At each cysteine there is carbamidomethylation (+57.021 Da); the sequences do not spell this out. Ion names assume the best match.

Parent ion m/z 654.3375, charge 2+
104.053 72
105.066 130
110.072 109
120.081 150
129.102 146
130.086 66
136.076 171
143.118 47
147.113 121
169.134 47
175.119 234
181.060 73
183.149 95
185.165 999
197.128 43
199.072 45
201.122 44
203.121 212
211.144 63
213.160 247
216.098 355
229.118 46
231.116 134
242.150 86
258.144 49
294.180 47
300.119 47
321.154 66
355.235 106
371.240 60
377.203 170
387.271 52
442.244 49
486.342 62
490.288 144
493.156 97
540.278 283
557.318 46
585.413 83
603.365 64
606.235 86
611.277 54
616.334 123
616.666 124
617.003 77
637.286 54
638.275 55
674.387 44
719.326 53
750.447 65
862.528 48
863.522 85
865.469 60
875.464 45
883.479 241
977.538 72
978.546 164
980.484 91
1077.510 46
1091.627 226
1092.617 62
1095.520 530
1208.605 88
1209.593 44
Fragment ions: y_1 +K (147.113) | y_3 +TE (377.203) | y_4 +L (490.288) | y_5 +I (603.365) | y_6 +F (750.447) | y_7 +D (865.469) | y_8 +D (980.484) | y_9 +D (1095.520) | y_10 +I (1208.605) | b_2 +VI (213.160) | y_1-H2O (129.102) | y_1-NH3 (130.086) | y_2-H2O (258.144) | y_9-H2O (1077.510) | a_2 (185.165) | DDDF internal (493.156) | immonium F (120.081)
Best hit: VIDDDFILTEK
Match confidence: firm, 99%
Elemental formula: C59H94N12O21
Theoretical neutral mass: 1306.6656 Da
Mass error: -4.0 ppm
Backbone bonds with an ion: 9 of 10
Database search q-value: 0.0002
Precursor neutral mass: 1306.660 Da
Order not fixed by the main ion series: T9-E10

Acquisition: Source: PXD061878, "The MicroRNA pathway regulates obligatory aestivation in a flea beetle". organism=Psylliodes chrysocephalus. Recorded for this sample: material: whole body, adult females (pool of 4). Proteins were cut into peptides with trypsin. How were the spectra acquired? On Q Exactive, using HCD.